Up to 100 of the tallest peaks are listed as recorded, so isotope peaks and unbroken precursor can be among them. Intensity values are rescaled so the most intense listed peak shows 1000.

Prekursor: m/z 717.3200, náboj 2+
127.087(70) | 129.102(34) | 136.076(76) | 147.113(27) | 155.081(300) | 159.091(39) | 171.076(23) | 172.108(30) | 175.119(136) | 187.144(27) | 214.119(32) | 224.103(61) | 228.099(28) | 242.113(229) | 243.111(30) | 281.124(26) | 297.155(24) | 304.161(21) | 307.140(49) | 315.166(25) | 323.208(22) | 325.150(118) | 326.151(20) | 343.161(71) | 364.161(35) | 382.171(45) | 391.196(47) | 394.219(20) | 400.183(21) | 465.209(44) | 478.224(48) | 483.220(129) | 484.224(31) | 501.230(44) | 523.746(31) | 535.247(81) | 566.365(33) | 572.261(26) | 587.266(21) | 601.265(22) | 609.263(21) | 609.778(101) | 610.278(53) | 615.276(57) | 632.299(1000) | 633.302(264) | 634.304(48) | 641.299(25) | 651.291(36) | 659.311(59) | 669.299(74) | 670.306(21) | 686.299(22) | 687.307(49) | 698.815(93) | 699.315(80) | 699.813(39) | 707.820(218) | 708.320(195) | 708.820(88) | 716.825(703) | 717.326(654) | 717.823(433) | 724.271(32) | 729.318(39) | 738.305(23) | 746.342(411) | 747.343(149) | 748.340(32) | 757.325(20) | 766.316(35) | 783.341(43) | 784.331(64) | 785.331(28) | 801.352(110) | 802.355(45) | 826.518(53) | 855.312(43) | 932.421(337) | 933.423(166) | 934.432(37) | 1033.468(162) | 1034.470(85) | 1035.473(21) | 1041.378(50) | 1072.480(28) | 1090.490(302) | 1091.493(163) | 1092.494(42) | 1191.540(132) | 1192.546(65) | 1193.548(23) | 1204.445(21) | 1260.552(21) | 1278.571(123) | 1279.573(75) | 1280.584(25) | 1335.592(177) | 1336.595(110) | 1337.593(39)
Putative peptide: PGSTGTWNPGSSER picked at isotope +1 (strong, 90%)
Modifications: none | Elemental formula: C59H89N19O23 | Theoretical neutral mass: 1431.6379 Da | Bond coverage: 13 of 13 | Source protein: Fibrinogen alpha chain (FGA, P02671) | Protein positions: 354-367 | Taxon: Homo sapiens | Residues whose order the peaks leave open: none
What each peak is: a2 (127.087) | b2 (155.081) | Imm-W (159.091) | y1 (175.119) | a3 (214.119) | b3-18 (224.103) | b3 (242.113) | y2 (304.161) | a4 (315.166) | b4-18 (325.150) | b4-18 13C (326.151) | b4 (343.161) | b5-18 (382.171) | y3 (391.196) | b5 (400.183) | y4 (478.224) | b6-18 (483.220) | b6-18 13C (484.224) | b6 (501.230) | y5 (535.247) | y11-18^2 (587.266) | y6-17 (615.276) | y6 (632.299) | y6 13C (633.302) | y6 13C2 (634.304) | a7 (659.311) | b7-18 (669.299) | b7-18 13C (670.306) | b7 (687.307) | parent-18^2 (707.820) | parent-18^2 13C (708.320) | parent-18^2 13C2 (708.820) | parent^2 (716.825) | parent^2 13C (717.326) | parent^2 13C2 (717.823) | y7-17 (729.318) | y7 (746.342) | y7 13C (747.343) | y7 13C2 (748.340) | b8-18 (783.341) | b8-17 (784.331) | b8-17 13C (785.331) | b8 (801.352) | b8 13C (802.355) | y8 (932.421) | y8 13C (933.423) | y8 13C2 (934.432) | y9 (1033.468) | y9 13C (1034.470) | y9 13C2 (1035.473) | y10-18 (1072.480) | y10 (1090.490) | y10 13C (1091.493) | y10 13C2 (1092.494) | y11 (1191.540) | y11 13C (1192.546) | y11 13C2 (1193.548) | y12-18 (1260.552) | y12 (1278.571) | y12 13C (1279.573) | y12 13C2 (1280.584) | y13 (1335.592) | y13 13C (1336.595) | y13 13C2 (1337.593)

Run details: Sample species: Homo sapiens. Digestion was done with trypsin. Ions fragmented via HCD.